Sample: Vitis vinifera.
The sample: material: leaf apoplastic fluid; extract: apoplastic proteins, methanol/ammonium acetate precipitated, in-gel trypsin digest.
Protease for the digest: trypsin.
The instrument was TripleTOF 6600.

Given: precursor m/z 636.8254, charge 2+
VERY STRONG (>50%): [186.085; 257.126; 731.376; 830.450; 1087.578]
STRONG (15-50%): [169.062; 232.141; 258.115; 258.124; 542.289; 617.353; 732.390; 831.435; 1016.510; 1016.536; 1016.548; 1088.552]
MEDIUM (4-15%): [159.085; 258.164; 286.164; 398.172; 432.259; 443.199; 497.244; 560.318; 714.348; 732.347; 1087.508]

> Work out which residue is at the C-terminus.
R (arginine).

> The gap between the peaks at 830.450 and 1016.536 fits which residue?
The gap equals 186.086 and corresponds to tryptophan (W), which has a residue mass of 186.079.

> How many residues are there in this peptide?
Residues: 12.

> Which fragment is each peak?
232.141: y2+ +GR | 432.259: y4+ +SI | 560.318: y5+ +Q | 617.353: y6+ +G | 731.376: y7+ +N | 830.450: y8+ +V | 1016.536: y9+ +W | 1087.578: y10+ +A | 186.085: b2+ +GQ | 257.126: b3+ +A | 443.199: b4+ +W | 542.289: b5+ +V | 714.348: y7-NH3+ | 169.062: b2-NH3+ | 258.124: internal AW | 732.390: y7+ 13C

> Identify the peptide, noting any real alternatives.
GQAWVNGQSIGR - almost certain, 99%

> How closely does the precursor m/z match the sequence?
By calculation the m/z is 636.8258, which means an error of -0.7 ppm.

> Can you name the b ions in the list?
b2, b3, b4 and b5.

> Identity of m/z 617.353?
Peak at m/z 617.353, assigned y6+: the last 6 residues (GQSIGR), charge 1+.